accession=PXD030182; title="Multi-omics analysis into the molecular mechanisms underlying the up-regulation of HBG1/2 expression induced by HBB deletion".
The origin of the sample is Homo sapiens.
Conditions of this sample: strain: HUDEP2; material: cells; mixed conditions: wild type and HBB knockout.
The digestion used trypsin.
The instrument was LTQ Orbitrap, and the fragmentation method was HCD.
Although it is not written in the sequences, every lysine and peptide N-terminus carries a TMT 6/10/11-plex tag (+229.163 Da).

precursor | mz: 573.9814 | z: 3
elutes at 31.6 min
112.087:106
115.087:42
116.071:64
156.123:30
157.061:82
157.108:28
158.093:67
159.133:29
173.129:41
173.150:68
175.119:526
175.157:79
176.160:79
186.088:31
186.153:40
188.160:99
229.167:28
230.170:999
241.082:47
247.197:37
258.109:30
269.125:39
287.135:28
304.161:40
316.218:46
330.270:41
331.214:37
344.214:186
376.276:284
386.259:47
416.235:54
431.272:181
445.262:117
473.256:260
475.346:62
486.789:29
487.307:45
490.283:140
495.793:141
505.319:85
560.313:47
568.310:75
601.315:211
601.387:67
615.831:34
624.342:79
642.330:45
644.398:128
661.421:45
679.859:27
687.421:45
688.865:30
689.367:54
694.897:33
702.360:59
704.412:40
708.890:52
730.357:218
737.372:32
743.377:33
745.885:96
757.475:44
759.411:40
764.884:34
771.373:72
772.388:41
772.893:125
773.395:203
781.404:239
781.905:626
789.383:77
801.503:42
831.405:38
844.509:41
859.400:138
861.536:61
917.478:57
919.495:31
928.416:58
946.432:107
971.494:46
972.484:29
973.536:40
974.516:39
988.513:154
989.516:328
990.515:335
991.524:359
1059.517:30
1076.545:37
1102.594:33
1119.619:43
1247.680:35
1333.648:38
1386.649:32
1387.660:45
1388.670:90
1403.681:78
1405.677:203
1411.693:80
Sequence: NEQEESIKER (prob. 0.99)
PTMs: only the fixed ones
Precursor mass error: +1.1 ppm
Intensity explained: 45%
From protein: Kinesin-like protein KIF15 (KIF15, Q9NS87)
Species: Homo sapiens
Precursor neutral mass: 1718.922 Da
Annotated peaks: [(112.087, "R-NH3 immonium"), (157.108, "y1-H2O"), (158.093, "y1-NH3"), (175.119, "y1"), (230.170, "cleaved tag"), (287.135, "y2-NH3"), (304.161, "y2"), (316.218, "a1"), (331.214, "y3^2"), (344.214, "b1"), (431.272, "y5^2"), (445.262, "a2"), (473.256, "b2"), (486.789, "y6-H2O^2"), (495.793, "y6^2"), (560.313, "y7^2"), (568.310, "precursor-NH3^3"), (601.315, "b3"), (615.831, "y8-NH3^2"), (624.342, "y8^2"), (644.398, "y3-NH3"), (661.421, "y3"), (679.859, "y9-H2O^2"), (687.421, "ESIK internal"), (688.865, "y9^2"), (702.360, "a4"), (708.890, "b8^2"), (730.357, "b4"), (757.475, "y4-NH3"), (831.405, "a5"), (844.509, "y5-NH3"), (859.400, "b5"), (861.536, "y5"), (928.416, "b6-H2O"), (946.432, "b6"), (1059.517, "b7"), (1102.594, "y7-NH3"), (1119.619, "y7"), (1247.680, "y8")]